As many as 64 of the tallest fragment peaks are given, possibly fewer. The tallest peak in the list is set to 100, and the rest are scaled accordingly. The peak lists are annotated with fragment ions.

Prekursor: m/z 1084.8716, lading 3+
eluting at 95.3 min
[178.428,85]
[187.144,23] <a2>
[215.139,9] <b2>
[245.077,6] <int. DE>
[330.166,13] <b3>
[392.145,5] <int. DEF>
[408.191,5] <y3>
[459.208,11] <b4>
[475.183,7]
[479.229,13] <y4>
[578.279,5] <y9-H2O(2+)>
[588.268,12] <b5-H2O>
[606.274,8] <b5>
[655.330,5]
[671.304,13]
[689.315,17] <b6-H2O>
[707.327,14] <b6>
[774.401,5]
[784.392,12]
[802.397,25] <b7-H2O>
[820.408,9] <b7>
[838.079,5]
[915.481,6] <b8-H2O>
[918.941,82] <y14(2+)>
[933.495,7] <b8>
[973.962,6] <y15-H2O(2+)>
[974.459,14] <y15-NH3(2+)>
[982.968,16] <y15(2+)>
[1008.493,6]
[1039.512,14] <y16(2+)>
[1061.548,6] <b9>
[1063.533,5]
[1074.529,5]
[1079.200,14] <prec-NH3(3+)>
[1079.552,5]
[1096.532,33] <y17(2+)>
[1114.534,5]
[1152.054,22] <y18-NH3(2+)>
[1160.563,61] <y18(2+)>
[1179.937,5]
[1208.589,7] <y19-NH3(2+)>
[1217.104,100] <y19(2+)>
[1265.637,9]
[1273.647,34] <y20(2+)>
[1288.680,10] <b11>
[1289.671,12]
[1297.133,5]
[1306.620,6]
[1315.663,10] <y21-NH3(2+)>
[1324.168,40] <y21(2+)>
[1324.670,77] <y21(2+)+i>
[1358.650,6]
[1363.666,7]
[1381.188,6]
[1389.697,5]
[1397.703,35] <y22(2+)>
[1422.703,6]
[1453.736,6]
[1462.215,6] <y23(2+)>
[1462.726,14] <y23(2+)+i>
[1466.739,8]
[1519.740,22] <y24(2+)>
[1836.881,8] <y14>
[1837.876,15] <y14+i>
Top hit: TLDEFTIIQNLQPQYQFRDYFIATC[Carbamidomethyl]K [0.99]
Mods: carbamidomethylation on C25
Elemental formula: C149H222N36O44S
Mass error: -1.0 ppm
Bonds covered: 13 of 25
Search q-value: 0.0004
Protein: Complement C1r subcomponent (C1R, P00736)
Residues: 314-339
Measured neutral mass: 3251.593 Da

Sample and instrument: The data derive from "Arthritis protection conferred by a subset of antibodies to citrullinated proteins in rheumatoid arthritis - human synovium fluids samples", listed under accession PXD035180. Sample from Homo sapiens. Recorded for this sample: material: synovial fluid, immunoprecipitated; clinical group: rheumatoid arthritis. Peptides were produced with trypsin as the protease. Acquisition details: instrument Orbitrap Fusion Lumos, fragmentation HCD.